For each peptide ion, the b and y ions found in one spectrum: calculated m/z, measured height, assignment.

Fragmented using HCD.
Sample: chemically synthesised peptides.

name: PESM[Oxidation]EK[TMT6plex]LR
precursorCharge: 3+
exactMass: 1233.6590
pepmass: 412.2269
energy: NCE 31
peaks:
- [569.310, 999, "y7^2"]
- [504.789, 790, "y6^2"]
- [461.273, 46, "y5^2"]
- [387.755, 93, "y4^2"]
- [323.234, 139, "y3^2"]
- [314.135, 23, "b3"]
- [288.203, 23, "y2"]
- [227.103, 256, "b2"]
- [175.119, 209, "y1"]

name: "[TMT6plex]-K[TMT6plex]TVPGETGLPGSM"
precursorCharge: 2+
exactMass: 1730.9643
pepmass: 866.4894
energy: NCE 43
peaks:
- [1341.814, 20, "b9"]
- [1228.730, 150, "b8"]
- [1171.709, 60, "b7"]
- [1070.661, 150, "b6"]
- [941.618, 70, "b5"]
- [787.544, 689, "b3"]
- [688.476, 939, "b2"]
- [614.869, 490, "b8^2"]
- [587.428, 999, "b1"]
- [586.358, 330, "b7^2"]
- [535.834, 719, "b6^2"]
- [504.249, 20, "y5"]
- [391.165, 739, "y4"]
- [294.112, 170, "y3"]
- [237.090, 529, "y2"]
- [150.058, 519, "y1"]

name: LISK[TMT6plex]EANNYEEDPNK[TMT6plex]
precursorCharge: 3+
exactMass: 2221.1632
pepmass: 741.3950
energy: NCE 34
peaks:
- [1237.590, 10, "y8"]
- [1123.547, 20, "y7"]
- [1099.631, 30, "b8"]
- [998.505, 40, "y13^2"]
- [985.588, 50, "b7"]
- [960.484, 120, "y6"]
- [871.545, 70, "b6"]
- [831.441, 160, "y5"]
- [800.508, 60, "b5"]
- [702.398, 180, "y4"]
- [671.465, 20, "b4"]
- [631.851, 30, "b9^2"]
- [587.371, 999, "y3"]
- [550.319, 30, "b8^2"]
- [490.319, 120, "y2"]
- [376.276, 200, "y1"]
- [351.703, 30, "y4^2"]
- [294.189, 240, "y3^2"]
- [227.175, 50, "b2"]